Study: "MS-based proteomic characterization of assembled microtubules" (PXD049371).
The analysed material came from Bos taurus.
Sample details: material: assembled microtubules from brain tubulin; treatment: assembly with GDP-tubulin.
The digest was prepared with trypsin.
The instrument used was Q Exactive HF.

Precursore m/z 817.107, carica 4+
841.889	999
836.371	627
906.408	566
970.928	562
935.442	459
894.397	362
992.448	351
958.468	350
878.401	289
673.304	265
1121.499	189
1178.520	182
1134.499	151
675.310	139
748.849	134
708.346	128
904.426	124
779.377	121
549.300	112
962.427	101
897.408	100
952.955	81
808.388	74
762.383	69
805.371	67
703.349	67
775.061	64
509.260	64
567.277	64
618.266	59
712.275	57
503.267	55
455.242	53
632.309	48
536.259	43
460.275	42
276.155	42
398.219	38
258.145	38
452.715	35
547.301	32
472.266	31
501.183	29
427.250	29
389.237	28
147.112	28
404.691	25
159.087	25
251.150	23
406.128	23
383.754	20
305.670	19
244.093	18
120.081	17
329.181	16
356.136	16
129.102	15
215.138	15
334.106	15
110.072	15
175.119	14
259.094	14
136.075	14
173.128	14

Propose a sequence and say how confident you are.
AFVHW(diox)YVGEGM(ox)EEGEFSEAREDMAALEK
Confidence: highly likely, 90%

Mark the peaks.
841.89 y15++; 836.37 b6; 906.41 y8; 970.93 y17++; 935.44 b7; 992.45 b8; 673.30 b5; 1121.50 b9; 1178.52 b10; 675.31 y12++; 748.85 y13++; 962.43 y17-NH3++; 897.41 y16-H2O++; 567.28 y10++; 618.27 internal VHW(diox)Y; 455.24 b4; 460.28 y4; 276.16 y2; 258.15 y2-H2O; 389.24 y3; 147.11 y1; 406.13 internal M(ox)EE; 244.09 internal GEG; 120.08 immonium F; 356.14 internal HW(diox); 129.10 y1-H2O; 334.11 internal EGM(ox); 110.07 immonium H; 136.08 immonium Y